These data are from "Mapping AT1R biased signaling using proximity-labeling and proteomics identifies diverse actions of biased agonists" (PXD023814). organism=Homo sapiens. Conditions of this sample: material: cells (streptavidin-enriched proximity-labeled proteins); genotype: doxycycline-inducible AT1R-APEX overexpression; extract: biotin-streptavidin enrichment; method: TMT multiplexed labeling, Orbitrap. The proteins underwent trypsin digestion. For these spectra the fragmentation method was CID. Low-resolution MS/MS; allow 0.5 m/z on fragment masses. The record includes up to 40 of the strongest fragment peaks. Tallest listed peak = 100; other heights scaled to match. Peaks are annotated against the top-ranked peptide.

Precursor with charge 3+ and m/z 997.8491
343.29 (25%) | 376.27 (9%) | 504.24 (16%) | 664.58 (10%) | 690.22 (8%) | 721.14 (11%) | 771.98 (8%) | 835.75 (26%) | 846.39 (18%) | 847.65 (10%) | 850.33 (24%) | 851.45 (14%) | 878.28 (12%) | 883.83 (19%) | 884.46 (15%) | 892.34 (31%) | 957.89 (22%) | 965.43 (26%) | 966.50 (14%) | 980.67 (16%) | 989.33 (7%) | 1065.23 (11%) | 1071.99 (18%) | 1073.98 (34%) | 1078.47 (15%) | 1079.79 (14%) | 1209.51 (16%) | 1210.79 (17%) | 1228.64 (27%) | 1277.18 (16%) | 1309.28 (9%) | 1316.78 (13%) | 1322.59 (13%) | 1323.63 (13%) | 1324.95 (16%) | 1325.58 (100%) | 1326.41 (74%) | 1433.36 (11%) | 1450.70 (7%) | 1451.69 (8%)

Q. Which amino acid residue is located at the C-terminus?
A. Lysine, K.

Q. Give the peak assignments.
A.
343.29  b1
376.27  y1
504.24  y2
690.22  y3
835.75  b13²⁺
846.39  b6
850.33  y4
851.45  y4+i
892.34  b14²⁺
957.89  b15²⁺
965.43  y5
966.50  y5+i
989.33  b7-NH3
1071.99  b17²⁺
1073.98  y15²⁺
1078.47  y6
1209.51  y7
1322.59  y8
1323.63  y8+i
1325.58  y20²⁺
1450.70  y9
1451.69  y9+i

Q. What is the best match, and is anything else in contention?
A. (+229.16)-LPPPPDC(+57.02)PTSLHQLMLDC(+57.02)WQK(+229.16) - high, 99%

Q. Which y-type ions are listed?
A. y1, y2, y3, y4, y5, y6, y7, y8, y9, y15 and y20.

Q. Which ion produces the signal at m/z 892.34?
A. m/z: 892.34 | Ion: b14²⁺ | Description: the first 14 residues (LPPPPDCPTSLHQL), charge 2+

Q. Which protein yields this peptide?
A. Ephrin type-B receptor 4 (EPHB4, P54760), residues 839 to 859.

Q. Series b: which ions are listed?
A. b1, b6, b13, b14, b15 and b17.